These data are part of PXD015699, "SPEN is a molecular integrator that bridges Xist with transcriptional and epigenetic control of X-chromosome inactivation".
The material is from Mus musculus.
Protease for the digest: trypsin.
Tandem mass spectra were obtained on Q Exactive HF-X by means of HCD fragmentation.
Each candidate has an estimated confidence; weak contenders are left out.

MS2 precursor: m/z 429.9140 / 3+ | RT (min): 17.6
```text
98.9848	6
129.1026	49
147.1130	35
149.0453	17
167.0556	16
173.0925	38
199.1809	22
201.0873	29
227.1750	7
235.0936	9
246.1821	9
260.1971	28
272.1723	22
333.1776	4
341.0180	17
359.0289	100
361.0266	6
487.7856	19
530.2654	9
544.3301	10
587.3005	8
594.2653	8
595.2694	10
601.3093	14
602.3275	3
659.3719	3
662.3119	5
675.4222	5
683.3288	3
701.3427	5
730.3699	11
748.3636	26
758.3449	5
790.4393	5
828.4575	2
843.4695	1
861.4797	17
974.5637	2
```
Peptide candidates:
  AEIIADKQSGKK, 99%
Modified residues: none | Calculated mass: 1286.7194 Da | Precursor error: +0.6 ppm | Matched intensity: 36% | Bonds covered: 6 of 11 | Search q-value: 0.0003 | From protein: Heterogeneous nuclear ribonucleoprotein A0 (Hnrnpa0, Q9CX86)
Fragment ions:
147.11	y1 +K
675.42	y6
790.44	y7 +D
861.48	y8 +A
974.56	y9 +I
487.79	y9²⁺
544.33	y10²⁺ +I
201.09	b2 +AE
129.10	y1-H2O
843.47	y8-H2O
173.09	a2